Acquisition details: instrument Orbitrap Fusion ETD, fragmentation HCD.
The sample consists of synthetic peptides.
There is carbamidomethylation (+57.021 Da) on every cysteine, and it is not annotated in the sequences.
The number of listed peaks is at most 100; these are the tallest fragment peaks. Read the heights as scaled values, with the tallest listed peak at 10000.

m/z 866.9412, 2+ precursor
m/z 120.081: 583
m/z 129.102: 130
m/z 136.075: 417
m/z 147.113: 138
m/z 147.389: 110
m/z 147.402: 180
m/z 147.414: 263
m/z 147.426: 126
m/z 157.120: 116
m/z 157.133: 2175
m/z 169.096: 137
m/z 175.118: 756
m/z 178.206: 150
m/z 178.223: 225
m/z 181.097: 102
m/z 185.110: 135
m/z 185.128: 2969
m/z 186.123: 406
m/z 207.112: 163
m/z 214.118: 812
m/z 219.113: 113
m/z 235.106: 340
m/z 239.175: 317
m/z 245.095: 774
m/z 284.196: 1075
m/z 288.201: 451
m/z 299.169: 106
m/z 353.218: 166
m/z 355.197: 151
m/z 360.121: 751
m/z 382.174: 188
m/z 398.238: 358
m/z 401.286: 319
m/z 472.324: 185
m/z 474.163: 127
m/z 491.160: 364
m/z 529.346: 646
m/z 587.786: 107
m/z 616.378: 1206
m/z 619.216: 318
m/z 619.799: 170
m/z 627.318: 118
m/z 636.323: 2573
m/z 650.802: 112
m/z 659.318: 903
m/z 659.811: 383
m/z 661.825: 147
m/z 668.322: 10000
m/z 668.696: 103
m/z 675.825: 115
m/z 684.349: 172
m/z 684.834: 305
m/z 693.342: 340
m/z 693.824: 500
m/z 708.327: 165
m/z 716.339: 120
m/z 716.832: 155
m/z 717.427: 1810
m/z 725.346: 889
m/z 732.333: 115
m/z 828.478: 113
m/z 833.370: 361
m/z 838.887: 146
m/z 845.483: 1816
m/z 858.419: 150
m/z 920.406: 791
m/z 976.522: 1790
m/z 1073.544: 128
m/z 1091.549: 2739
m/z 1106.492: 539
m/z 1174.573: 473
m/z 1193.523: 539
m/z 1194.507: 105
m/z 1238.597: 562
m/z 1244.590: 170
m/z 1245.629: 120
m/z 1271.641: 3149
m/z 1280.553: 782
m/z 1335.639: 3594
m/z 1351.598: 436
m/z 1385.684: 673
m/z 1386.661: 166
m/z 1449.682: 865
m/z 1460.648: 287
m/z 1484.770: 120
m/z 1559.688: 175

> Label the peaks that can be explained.
y1	175.12
y2	288.20
y3	401.29
y4	472.32
y5	529.35
y6	616.38
y7	717.43
y8	845.48
y9	976.52
y10	1091.55
y11	1238.60
y11++	619.80
y12	1335.64
y12++	668.32
y13	1449.68
y13++	725.35
b2	185.13
b3	284.20
b4	398.24
y10-H2O	1073.54
y11-CH4SO	1174.57
y12-CH4SO	1271.64
y12-CH4SO++	636.32
y12-H2O++	659.32
y12-NH3++	659.81
y13-CH4SO	1385.68
y13-CH4SO++	693.34
y13-H2O++	716.34
y13-NH3++	716.83
y14-CH4SO	1484.77
a2	157.13
precursor-NH3++	858.42
internal VN-CO	186.12
internal VN	214.12
internal PM(ox)	245.10
internal PM(ox)D	360.12
internal NPM(ox)D	474.16
internal PM(ox)DM	491.16
internal PM(ox)DMQ	619.22

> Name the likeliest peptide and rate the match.
AIVNPM(ox)DMQTSGALLR (99%)

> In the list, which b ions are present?
b2, b3 and b4.

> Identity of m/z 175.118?
Peak at m/z 175.118, assigned y1: the last residue (R), charge 1+.